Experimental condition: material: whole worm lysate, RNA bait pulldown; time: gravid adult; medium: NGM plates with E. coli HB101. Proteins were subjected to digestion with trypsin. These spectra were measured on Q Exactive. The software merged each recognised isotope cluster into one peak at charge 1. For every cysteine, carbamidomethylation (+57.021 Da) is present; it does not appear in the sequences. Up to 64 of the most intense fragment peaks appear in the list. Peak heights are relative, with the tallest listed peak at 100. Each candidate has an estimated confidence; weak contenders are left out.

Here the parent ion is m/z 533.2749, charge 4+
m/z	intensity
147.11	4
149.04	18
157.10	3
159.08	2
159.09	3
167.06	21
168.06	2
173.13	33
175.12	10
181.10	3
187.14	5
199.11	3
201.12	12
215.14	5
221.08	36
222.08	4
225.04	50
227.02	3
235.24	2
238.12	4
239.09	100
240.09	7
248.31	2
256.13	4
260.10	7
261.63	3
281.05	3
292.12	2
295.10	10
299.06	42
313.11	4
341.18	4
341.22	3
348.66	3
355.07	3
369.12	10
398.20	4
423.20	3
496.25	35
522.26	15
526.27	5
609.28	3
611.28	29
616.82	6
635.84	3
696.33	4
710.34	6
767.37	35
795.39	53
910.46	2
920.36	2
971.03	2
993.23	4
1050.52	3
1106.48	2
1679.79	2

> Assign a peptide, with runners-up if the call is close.
RHCELVPTGLSIGVDGYTR, 0.99

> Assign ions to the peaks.
175.12,y1
238.12,int PTG-H2O
256.13,int PTG
292.12,b4^2+
348.66,b5^2+
398.20,b6^2+
496.25,y4
611.28,y5
616.82,b11-H2O^2+
696.33,b5
710.34,y6
767.37,y7
795.39,b6
910.46,y17-NH3^2+
1050.52,b9

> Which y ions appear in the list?
y1, y4, y5, y6 and y7.